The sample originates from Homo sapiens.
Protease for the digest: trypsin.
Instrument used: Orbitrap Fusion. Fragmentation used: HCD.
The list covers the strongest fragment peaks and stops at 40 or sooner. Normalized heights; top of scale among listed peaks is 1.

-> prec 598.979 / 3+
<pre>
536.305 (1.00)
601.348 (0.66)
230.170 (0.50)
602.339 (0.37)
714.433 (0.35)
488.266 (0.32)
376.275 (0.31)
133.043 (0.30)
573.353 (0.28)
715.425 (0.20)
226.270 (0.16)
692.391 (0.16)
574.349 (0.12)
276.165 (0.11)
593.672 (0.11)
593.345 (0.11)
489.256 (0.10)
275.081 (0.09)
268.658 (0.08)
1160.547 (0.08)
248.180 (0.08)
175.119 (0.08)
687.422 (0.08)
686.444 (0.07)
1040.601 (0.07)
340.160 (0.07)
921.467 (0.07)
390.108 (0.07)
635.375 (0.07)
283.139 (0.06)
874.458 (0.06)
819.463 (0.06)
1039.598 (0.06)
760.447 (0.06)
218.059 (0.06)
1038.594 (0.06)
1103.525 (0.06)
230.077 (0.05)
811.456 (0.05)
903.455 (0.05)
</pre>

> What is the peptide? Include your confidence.
1. [TMT6plex]-SNGLIC[Carbamidomethyl]GGN[Deamidated]GVC[Carbamidomethyl]K[TMT6plex] - probable

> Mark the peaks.
ion	m/z
y1	376.275
y2	536.305
y2++	268.658
y3	635.375
y4	692.391
y7	921.467
b3	488.266
b4	601.348
b5	714.433
b6	874.458
b9	1103.525
b10	1160.547
a4	573.353
int C[Carbamidomethyl]G	218.059
int GGN[Deamidated]	230.077
int C[Carbamidomethyl]GG	275.081
int C[Carbamidomethyl]GGN[Deamidated]	390.108
C(cam) immonium	133.043
whole tag	230.170

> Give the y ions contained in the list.
y1, y2, y3, y4 and y7.

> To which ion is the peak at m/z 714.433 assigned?
The ion at m/z 714.433 is b5, corresponding to the first 5 residues (SNGLI), charge 1+.

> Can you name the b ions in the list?
b3, b4, b5, b6, b9 and b10.

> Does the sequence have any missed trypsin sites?
No.